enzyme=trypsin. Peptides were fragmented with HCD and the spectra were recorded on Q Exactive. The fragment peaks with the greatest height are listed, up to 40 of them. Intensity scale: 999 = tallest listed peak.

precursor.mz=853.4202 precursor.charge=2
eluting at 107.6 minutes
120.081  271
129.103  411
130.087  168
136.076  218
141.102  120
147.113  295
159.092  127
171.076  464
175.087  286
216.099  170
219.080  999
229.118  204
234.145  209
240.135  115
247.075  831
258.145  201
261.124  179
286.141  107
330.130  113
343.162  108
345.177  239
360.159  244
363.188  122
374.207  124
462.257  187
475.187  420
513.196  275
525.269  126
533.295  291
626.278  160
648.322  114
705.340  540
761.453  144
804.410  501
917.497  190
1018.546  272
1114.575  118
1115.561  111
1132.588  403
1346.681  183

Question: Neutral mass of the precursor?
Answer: The m/z less the proton mass (1.00728), all multiplied by 2, is 1704.826 Da.

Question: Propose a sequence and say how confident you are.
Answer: {"DMIDVNTIVGDAVESK": "near certain"}

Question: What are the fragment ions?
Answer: y(1)-H2O 129.103 | y(1)-NH3 130.087 | y(1) 147.113 | int. NT 216.099 | a(2) 219.080 | int. ID 229.118 | y(2) 234.145 | b(2) 247.075 | int. DAV 286.141 | int. VGDA 343.162 | y(3)-H2O 345.177 | b(3) 360.159 | y(3) 363.188 | y(4) 462.257 | b(4) 475.187 | y(5) 533.295 | y(6) 648.322 | y(7) 705.340 | y(8) 804.410 | y(9) 917.497 | y(10) 1018.546 | y(11)-H2O 1114.575 | y(11)-NH3 1115.561 | y(11) 1132.588 | y(13) 1346.681

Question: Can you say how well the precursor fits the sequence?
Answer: theoretical_mz=853.4193; error=+1.1 ppm.

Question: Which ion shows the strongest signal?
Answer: Identity of m/z 219.080: a(2) - the first 2 residues (DM), charge 1+, minus CO.

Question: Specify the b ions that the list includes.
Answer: b2, b3 and b4.

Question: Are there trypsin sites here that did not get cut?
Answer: Zero.